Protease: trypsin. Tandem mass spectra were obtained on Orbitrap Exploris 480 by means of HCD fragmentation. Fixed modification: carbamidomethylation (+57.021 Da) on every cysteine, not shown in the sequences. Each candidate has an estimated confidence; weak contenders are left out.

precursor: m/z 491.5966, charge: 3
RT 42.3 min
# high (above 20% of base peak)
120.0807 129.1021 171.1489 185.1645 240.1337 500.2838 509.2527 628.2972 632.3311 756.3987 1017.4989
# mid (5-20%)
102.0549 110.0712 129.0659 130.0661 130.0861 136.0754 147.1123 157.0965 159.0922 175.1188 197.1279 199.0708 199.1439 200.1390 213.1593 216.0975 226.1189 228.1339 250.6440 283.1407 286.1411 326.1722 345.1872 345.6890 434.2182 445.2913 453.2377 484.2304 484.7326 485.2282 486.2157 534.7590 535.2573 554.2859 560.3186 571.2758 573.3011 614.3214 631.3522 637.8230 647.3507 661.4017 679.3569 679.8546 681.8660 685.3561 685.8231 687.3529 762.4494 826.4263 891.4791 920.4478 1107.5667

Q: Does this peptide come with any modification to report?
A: Modifications to report: none.

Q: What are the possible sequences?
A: VVEKPGDTFPNAAK, confident

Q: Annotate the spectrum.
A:
102.0549 → E immonium
120.0807 → F immonium
129.1021 → y1-H2O
130.0861 → y1-NH3
147.1123 → y1
171.1489 → a2
199.1439 → b2
200.1390 → y2-H2O
250.6440 → y5++
283.1407 → internal PNA
500.2838 → y5
509.2527 → y10++
573.3011 → y11++
637.8230 → y12++
647.3507 → y6
687.3529 → y13++
826.4263 → b8
920.4478 → y9
1017.4989 → y10